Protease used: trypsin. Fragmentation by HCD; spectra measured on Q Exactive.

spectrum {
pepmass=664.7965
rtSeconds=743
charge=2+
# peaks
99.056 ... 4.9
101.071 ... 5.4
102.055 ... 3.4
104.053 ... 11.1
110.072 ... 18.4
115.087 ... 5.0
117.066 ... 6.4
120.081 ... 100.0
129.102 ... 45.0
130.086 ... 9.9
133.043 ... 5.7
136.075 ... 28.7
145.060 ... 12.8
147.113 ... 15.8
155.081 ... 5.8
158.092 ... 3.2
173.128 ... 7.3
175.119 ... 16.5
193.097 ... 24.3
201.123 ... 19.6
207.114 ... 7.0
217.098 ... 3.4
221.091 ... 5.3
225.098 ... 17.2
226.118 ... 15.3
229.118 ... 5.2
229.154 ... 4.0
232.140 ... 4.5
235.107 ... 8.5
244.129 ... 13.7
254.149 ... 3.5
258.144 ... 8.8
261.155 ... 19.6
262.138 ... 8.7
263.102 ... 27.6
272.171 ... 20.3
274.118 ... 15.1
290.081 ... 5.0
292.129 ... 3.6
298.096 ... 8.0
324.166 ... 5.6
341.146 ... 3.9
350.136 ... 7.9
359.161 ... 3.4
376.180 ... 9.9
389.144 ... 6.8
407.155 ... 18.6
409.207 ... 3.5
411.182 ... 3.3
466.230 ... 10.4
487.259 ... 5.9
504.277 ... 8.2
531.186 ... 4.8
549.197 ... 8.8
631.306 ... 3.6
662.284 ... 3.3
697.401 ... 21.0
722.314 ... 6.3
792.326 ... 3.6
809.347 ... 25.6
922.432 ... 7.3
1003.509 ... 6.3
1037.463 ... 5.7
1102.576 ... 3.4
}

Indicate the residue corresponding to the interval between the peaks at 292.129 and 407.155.
The peaks are 115.026 apart, matching aspartate (D) with residue mass 115.027.

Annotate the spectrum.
{"a2": 117.07, "Imm-F": 120.08, "y1-H2O": 129.10, "y1-NH3": 130.09, "b2": 145.06, "y1": 147.11, "int(IS-CO)": 173.13, "int(IS)": 201.12, "int(SF-CO)": 207.11, "int(SF-H2O)": 217.10, "int(DI)": 229.12, "int(SF)": 235.11, "y2-NH3": 244.13, "y2": 261.16, "int(FD)": 263.10, "b3-H2O": 274.12, "b3": 292.13, "int(SFD)": 350.14, "y3": 376.18, "b4-H2O": 389.14, "b4": 407.16, "y4": 504.28, "y6": 722.31, "y7-NH3": 792.33, "y7": 809.35, "y8": 922.43, "y9": 1037.46}

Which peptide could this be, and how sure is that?
GSFDISCDKDNK
Match probability: 99%
Alternatives: n/a

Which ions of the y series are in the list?
y1, y2, y3, y4, y6, y7, y8 and y9.

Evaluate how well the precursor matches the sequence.
By calculation the m/z is 664.7930, which means an error of +5.3 ppm.